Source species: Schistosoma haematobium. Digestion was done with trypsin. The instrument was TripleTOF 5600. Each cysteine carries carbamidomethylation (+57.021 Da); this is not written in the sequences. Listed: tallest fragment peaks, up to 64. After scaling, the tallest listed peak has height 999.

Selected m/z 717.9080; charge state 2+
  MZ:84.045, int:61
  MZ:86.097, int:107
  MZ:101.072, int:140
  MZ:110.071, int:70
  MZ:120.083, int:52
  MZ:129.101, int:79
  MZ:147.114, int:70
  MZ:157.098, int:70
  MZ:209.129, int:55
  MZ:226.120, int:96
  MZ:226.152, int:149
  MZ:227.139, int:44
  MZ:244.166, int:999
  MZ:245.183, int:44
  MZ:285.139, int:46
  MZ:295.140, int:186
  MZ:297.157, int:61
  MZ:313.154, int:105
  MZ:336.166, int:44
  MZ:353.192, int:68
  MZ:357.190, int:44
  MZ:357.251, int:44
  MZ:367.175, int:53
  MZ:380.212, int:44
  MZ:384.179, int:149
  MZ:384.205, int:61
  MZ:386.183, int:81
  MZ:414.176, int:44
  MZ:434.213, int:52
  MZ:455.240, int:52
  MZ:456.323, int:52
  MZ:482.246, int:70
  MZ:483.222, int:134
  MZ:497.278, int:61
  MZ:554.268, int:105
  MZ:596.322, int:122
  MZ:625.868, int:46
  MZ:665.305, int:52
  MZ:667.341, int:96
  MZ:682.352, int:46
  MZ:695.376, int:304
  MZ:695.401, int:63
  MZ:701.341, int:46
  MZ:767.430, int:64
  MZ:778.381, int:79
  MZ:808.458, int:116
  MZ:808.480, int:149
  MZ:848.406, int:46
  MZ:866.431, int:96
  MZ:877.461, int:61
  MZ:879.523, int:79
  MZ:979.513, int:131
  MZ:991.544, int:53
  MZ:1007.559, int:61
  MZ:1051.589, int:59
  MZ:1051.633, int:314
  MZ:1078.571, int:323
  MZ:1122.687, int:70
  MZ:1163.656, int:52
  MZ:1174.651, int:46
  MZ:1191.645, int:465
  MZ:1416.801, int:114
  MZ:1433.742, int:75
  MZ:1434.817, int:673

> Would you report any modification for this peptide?
None to report.

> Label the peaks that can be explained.
y1 +K 147.114
y2 +P 244.166
y3 +I 357.251
y4 +V 456.323
y9 1051.633
y10 +A 1122.687
y11 2+ +Q 625.868
b3 +SPQ 313.154
b8 866.431
b9 +L 979.513
b10 +V 1078.571
b11 +I 1191.645
b11 2+ 596.322
y1-H2O 129.101
y2-NH3 227.139
b3-H2O 295.140
b7-H2O 701.341
b8-H2O 848.406
a2 157.098
a11 1163.656
precursor 1434.817
PQ internal 226.120
PQA internal 297.157
PTH internal 336.166
THF internal 386.183
imm Q-NH3 84.045
imm L/I 86.097
imm Q 101.072
imm H 110.071
imm F 120.083

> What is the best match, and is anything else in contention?
SPQAPTHFLVIPK
Conf.: 0.99

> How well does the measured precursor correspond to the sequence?
Taking 717.9088 as the calculated m/z, the error equals -1.1 ppm.

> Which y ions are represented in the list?
y1, y2, y3, y4, y9, y10 and y11.